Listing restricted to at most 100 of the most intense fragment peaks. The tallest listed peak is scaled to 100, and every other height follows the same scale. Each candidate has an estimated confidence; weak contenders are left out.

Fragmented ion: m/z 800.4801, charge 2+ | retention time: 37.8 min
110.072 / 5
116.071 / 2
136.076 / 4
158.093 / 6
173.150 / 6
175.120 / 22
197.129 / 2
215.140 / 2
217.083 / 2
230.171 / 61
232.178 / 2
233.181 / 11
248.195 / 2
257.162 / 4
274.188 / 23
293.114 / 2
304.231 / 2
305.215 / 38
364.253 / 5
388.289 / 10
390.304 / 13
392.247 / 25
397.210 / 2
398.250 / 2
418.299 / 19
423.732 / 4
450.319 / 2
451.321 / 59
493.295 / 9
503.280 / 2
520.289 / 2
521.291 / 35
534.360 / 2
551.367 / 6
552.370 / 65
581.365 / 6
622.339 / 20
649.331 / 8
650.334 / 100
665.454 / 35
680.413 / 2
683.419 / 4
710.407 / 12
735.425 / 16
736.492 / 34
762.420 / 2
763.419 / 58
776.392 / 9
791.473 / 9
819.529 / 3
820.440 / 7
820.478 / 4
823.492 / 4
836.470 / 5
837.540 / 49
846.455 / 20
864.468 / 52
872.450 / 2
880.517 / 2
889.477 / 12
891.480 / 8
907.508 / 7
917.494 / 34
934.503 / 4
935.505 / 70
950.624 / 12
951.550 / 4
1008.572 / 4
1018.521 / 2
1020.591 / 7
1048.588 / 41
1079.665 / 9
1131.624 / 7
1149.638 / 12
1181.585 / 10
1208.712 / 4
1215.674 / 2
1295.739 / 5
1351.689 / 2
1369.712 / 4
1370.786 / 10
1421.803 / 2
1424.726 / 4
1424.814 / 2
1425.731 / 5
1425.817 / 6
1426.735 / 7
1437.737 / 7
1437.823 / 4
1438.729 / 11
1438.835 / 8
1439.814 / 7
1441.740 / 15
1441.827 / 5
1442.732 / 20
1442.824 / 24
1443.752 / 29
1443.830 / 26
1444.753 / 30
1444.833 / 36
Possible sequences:
1. (+304.21)-SEEITALTK(+304.21) | 99%
Mods: a TMTpro tag on the N-terminus and a TMTpro tag on K9 | Molecular formula: C58[13C]14H124N12[15N]4O23 | Precursor error: +5.0 ppm | Intensity explained: 59% | Source protein: AMP deaminase 3 (Ampd3, O08739) | Position in protein: 758-766 | Neutral mass: 1598.946 Da
Fragment matches:
b3 650.334
b6 935.505
y2 552.370
y1 451.321
b4 763.419
b5 864.468
y5 837.540
b7 1048.588
whole tag 305.215
y3 665.454
b2 521.291
y4 736.492
b6-H2O 917.494
b1 392.247
b5-H2O 846.455
a3 622.339
a4 735.425
y6 950.624
b8 1149.638
a2 493.295
y7 1079.665
p-H2O(2+) 791.473
a7 1020.591
b8-H2O 1131.624
a6 907.508
a1 364.253
a5 836.470
y8 1208.712
y5-H2O 819.529
b2-H2O 503.280
int IT 215.140
y2-H2O 534.360
int IT-H2O 197.129
Probably mixed in: (+304.21)-LYEIGAGTSEVR/2 at m/z 799.94, with y1 175.120, y2 274.188, b2 581.365, b3 710.407, y8 776.392, b4 823.492, b5 880.517, y9 889.477, b6 951.550, b7 1008.572, y10 1018.521, y11 1181.585

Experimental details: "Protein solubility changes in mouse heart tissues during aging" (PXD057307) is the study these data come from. The sample material stems from Mus musculus. Recorded for this sample: material: heart tissue; fraction: 31. Protein digestion was performed with trypsin. Recorded with HCD fragmentation (instrument: Q Exactive HF).